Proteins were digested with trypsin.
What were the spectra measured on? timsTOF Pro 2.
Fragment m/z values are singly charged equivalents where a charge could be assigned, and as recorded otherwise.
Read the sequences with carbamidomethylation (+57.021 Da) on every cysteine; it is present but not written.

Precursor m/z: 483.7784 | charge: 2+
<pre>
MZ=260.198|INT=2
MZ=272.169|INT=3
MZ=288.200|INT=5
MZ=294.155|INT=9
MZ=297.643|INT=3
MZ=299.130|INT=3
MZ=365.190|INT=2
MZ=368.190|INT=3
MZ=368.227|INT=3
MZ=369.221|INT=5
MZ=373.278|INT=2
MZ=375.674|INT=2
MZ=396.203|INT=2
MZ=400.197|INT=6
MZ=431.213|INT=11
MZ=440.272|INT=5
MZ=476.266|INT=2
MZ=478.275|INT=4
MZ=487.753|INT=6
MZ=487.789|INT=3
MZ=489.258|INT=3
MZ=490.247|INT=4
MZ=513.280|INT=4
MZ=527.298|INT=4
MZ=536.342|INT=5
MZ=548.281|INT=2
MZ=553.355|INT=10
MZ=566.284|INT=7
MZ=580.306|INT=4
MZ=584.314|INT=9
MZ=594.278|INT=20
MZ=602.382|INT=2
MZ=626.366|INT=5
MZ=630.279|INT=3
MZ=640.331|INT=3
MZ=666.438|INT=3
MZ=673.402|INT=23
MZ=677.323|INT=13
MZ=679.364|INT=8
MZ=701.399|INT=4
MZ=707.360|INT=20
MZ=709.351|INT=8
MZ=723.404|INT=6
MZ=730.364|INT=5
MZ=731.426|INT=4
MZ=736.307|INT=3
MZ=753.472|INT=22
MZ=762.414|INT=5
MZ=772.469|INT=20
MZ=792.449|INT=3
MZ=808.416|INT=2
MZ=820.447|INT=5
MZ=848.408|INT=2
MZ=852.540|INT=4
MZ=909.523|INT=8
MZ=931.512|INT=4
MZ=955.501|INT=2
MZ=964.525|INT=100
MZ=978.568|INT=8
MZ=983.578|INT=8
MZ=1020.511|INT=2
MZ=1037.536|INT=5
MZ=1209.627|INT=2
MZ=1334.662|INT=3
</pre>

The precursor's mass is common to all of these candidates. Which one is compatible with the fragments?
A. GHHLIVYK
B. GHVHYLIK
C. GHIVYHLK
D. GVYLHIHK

B; GHVHYLIK.

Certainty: high
Matched peaks: y2 = 260.198, y3 = 373.278, y4 = 536.342, y5 = 673.402, y6 = 772.469, y7 = 909.523, b3 = 294.155, b4 = 431.213, b5 = 594.278, b5++ = 297.643, b6 = 707.360, b7 = 820.447, a5 = 566.284, a6 = 679.364, a7 = 792.449, internal VHY = 400.197, internal VHYL = 513.280, internal HYLI = 527.298